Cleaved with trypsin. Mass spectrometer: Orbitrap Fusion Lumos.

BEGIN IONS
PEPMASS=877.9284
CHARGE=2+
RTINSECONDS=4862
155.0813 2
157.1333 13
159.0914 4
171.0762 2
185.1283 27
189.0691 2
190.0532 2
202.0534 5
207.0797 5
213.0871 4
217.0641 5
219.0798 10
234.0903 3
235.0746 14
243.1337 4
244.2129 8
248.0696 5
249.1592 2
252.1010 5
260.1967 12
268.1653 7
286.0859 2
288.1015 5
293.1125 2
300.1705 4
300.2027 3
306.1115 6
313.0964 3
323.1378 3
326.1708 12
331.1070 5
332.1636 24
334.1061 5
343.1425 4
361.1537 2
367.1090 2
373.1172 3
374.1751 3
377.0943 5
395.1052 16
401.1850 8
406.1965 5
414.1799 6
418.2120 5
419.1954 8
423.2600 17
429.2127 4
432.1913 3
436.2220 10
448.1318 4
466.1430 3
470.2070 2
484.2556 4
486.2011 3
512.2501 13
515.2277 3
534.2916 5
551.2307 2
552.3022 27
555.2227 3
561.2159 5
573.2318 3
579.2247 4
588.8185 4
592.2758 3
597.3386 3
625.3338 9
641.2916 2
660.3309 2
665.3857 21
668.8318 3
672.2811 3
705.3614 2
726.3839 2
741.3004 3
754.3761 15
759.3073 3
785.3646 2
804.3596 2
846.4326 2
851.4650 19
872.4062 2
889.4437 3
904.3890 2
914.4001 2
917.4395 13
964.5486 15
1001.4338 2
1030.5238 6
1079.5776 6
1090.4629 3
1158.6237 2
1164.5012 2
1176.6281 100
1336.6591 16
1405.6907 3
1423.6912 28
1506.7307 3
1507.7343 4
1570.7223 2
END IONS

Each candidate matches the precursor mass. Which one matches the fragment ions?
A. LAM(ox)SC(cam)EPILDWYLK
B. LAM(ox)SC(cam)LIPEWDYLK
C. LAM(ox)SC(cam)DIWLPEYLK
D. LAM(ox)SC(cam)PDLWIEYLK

D fits best. Totals of matched b and y ions: 12 for A, 12 for B, 13 for C and 19 for D.

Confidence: near certain
Fragment matches:
1176.6281 → y9
1423.6912 → y11
552.3022 → y4
185.1283 → b2
332.1636 → b3
665.3857 → y5
851.4650 → y6
423.2600 → y3
1336.6591 → y10
395.1052 → int(M(ox)SC(cam))
754.3761 → int(PDLWIE)
964.5486 → y7
235.0746 → int(M(ox)S)
157.1333 → a2
512.2501 → int(PDLW)
260.1967 → y2
326.1708 → int(PDL)
219.0798 → int(AM(ox))
625.3338 → int(PDLWI)
401.1850 → b4-H2O
419.1954 → b4
268.1653 → b3-CH4SO
1079.5776 → y8
306.1115 → int(AM(ox)S)
248.0696 → int(SC(cam))
217.0641 → int(M(ox)S-H2O)
377.0943 → int(M(ox)SC(cam)-H2O)
288.1015 → int(AM(ox)S-H2O)
561.2159 → b5-H2O
207.0797 → int(M(ox)S-CO)
534.2916 → y4-H2O
406.1965 → int(IEY)
579.2247 → b5
300.1705 → int(LW)
243.1337 → int(IE)
213.0871 → int(PD)
429.2127 → int(WIE)
588.8185 → y9^2+
159.0914 → immonium W
1507.7343 → y12-CH4SO 13C
515.2277 → b5-CH4SO
1405.6907 → y11-H2O
592.2758 → int(WIEY)
1506.7307 → y12-CH4SO
466.1430 → int(AM(ox)SC(cam))
668.8318 → y10^2+
1090.4629 → b9
373.1172 → int(C(cam)PD)
486.2011 → int(C(cam)PDL)
293.1125 → int(EY)
551.2307 → a5
1158.6237 → y9-H2O
1570.7223 → y12
904.3890 → b8